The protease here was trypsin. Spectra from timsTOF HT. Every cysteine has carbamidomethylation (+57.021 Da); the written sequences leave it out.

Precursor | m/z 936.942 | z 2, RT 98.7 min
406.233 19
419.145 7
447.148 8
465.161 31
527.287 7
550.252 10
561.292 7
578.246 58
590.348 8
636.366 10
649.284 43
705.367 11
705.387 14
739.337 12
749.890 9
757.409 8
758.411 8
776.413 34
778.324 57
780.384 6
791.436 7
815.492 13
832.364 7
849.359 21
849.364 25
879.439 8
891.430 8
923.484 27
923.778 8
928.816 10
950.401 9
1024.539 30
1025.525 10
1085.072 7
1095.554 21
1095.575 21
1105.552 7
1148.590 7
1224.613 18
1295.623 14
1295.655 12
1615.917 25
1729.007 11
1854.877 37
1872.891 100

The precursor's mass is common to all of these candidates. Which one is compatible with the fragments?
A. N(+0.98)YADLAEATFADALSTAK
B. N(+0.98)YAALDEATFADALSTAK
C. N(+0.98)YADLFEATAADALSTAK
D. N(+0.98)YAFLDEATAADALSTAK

Best fit: A

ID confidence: strong, 90%
Peak annotations:
406.233 → y4
447.148 → b4-H2O
465.161 → b4
550.252 → a5
578.246 → b5
590.348 → y6
649.284 → b6
705.387 → y7
758.411 → y8-H2O
776.413 → y8
778.324 → b7
849.364 → b8
879.439 → y17(2+)
923.484 → y9
950.401 → b9
1024.539 → y10
1095.575 → y11
1224.613 → y12
1295.655 → y13
1872.891 → precursor